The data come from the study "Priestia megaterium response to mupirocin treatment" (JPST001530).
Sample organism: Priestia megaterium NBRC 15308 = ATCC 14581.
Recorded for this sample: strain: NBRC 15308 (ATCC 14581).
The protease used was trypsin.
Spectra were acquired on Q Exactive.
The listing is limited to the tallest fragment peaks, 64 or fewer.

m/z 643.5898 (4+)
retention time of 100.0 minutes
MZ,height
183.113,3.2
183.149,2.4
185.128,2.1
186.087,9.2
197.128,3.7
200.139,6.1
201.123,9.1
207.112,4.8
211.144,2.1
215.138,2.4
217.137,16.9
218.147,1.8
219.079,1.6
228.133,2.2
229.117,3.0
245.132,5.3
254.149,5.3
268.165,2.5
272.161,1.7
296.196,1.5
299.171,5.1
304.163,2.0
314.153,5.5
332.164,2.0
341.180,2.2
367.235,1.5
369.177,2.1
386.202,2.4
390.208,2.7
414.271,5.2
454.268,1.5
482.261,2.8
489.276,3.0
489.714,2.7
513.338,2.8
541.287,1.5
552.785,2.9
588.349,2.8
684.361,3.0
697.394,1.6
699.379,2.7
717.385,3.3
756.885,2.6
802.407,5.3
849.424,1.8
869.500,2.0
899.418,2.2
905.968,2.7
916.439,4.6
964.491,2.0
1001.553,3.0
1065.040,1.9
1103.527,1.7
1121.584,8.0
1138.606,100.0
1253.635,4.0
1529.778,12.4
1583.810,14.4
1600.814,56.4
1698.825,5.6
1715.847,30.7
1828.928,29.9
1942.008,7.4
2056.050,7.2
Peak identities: 390.21 -> y3 | 489.28 -> y4 | 588.35 -> y5 | 717.39 -> y6 | 1001.55 -> y8 | 1138.61 -> y9 | 1253.64 -> y10 | 1529.78 -> y12 | 1600.81 -> y13 | 1715.85 -> y14 | 1828.93 -> y15 | 1942.01 -> y16 | 2056.05 -> y17 | 245.13 -> b2 | 332.16 -> b3 | 699.38 -> y6-H2O | 1121.58 -> y9-NH3 | 756.89 -> y12-NH3 2+ | 849.42 -> y14-H2O 2+ | 905.97 -> y15-H2O 2+ | 314.15 -> b3-H2O | 217.14 -> a2 | 183.11 -> SL-H2O internal | 185.13 -> LA internal | 186.09 -> AN internal | 200.14 -> NI-CO internal | 201.12 -> SL internal | 219.08 -> MS internal | 228.13 -> NI internal | 229.12 -> LD internal | 254.15 -> SLA-H2O internal | 272.16 -> SLA internal | 299.17 -> LAN internal | 386.20 -> SLAN internal
Best hit: LMSLANILDAYIDHQREVVTNR
Chance of being right: 99%
Modifications: none; Formula: C111H183N33O35S; Precursor mass error: +1.0 ppm; Matched intensity: 80%; Bond coverage: 15 of 21; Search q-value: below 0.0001; Protein's organism: Priestia megaterium